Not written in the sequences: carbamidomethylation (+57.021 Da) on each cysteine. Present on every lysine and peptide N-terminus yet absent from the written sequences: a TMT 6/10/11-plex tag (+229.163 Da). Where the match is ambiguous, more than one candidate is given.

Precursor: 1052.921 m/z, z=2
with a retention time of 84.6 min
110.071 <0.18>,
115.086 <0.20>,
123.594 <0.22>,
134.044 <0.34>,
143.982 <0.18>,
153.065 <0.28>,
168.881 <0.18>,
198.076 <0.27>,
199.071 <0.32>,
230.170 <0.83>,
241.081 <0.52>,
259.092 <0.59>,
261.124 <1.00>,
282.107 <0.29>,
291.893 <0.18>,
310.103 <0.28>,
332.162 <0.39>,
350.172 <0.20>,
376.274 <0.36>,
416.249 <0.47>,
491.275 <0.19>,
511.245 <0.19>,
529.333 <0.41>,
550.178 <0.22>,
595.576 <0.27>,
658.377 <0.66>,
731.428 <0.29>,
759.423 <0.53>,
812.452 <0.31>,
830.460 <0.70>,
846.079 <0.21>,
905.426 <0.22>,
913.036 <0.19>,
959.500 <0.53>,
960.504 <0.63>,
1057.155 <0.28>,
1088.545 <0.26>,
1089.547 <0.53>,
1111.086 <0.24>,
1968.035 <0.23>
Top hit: WLETAEEEES(ph)EEEAD
Confidence: very strong, 99%
Monoisotopic mass: 2103.8248 Da
Backbone bonds with an ion: 8 of 14
Protein: Eukaryotic translation initiation factor 4 gamma 2 (EIF4G2, P78344)
Species: Homo sapiens
Neutral mass: 2103.827 Da
Stretches of unproven order: E8-A14
Assigned peaks: y1 134.044 | cleaved tag 230.170 | b1 416.249 | b2 529.333 | b3 658.377 | a4 731.428 | b4 759.423 | b5-H2O 812.452 | b5 830.460 | b6 959.500 | b6 13C 960.504 | b7 1088.545

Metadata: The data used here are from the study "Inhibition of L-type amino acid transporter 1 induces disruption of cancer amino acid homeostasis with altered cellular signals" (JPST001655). In terms of species, the sample is from Homo sapiens. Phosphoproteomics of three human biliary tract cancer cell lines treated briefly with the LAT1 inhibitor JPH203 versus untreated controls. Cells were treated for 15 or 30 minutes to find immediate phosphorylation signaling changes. The digesting enzyme was trypsin. Note that the instrument was Q Exactive.